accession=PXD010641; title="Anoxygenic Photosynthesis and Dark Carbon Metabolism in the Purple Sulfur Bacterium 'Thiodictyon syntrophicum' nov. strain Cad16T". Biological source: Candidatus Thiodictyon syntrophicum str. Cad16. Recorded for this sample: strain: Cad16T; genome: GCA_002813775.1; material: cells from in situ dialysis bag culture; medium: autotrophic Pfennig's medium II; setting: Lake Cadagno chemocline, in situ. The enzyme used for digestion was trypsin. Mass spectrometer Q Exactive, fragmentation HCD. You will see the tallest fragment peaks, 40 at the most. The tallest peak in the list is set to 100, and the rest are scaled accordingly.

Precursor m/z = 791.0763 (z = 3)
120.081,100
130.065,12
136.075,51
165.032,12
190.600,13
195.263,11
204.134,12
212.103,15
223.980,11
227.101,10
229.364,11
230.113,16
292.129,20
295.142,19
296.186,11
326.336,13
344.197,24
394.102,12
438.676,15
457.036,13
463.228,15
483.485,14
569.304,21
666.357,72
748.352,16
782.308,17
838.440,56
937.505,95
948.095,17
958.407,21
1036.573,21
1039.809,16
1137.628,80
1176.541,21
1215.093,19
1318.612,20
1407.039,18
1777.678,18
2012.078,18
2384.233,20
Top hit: AGPNTNGSQFFITVVATPHLDGK
Match probability: 90%
Calculated mass: 2370.1968 Da
Mass error: +4.3 ppm
Cleavages seen: 7 of 22
Protein's organism: Candidatus Thiodictyon
Stretches of unproven order: A1-I12, A16-T17, H19-D21, G22-K23
Fragment annotation: 120.081 [imm(F)] | 204.134 [y2] | 212.103 [internal PN] | 295.142 [internal FF] | 463.228 [internal PHLD] | 569.304 [y5] | 666.357 [y6] | 838.440 [y8] | 937.505 [y9] | 1036.573 [y10] | 1137.628 [y11] | 1318.612 [b13-NH3]